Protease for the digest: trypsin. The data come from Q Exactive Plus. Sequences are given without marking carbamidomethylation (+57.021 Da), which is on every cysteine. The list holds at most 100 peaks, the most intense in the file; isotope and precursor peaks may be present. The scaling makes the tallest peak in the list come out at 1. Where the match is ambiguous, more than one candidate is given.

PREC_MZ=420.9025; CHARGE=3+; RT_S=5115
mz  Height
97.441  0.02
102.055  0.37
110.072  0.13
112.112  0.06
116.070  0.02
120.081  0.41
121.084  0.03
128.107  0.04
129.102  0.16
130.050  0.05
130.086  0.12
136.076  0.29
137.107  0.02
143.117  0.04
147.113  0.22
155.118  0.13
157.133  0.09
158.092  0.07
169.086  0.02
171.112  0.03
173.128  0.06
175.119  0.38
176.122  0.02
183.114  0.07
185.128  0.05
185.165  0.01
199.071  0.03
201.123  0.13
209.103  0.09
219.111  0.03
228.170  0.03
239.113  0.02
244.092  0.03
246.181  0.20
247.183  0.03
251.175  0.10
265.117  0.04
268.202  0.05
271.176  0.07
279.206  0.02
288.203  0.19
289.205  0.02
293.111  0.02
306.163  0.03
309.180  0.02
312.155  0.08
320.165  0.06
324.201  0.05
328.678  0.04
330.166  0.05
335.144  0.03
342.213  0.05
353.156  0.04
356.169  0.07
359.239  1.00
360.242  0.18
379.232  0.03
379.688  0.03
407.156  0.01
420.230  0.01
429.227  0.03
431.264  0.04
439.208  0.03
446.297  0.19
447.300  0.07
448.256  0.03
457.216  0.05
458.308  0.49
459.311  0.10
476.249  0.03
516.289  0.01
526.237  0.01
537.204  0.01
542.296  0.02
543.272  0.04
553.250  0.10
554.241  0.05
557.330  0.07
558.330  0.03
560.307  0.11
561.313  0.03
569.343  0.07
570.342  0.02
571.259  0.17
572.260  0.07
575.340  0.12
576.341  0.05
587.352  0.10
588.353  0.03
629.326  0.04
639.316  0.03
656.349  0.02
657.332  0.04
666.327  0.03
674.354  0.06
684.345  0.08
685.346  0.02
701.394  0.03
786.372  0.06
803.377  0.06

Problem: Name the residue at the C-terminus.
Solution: It is arginine (R).

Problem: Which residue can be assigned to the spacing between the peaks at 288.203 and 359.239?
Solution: The interval measures 71.036 and matches alanine (A), residue mass 71.037.

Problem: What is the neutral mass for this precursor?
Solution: 1259.686 Da, which is the difference m/z − 1.00728 multiplied by 3.

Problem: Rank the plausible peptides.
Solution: {"MTREREVALR": "90%"}

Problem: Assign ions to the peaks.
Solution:
175.119  y(1)
288.203  y(2)
359.239  y(3)
458.308  y(4)
587.352  y(5)
803.377  b(6)
158.092  y(1)-NH3
271.176  y(2)-NH3
342.213  y(3)-NH3
569.343  y(5)-H2O
102.055  immonium E
176.122  y(1) 13C
289.205  y(2) 13C
360.242  y(3) 13C
459.311  y(4) 13C
570.342  y(5)-H2O 13C
588.353  y(5) 13C

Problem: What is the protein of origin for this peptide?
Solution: Uncharacterized protein (Fibp, Q8BTK1), residues 1 to 10.

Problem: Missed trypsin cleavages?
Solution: No cut occurred after R3 and R5, so the count is 2.

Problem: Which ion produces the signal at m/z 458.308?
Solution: The peak at m/z 458.308 is assigned to y(4), which represents the last 4 residues (VALR), charge 1+.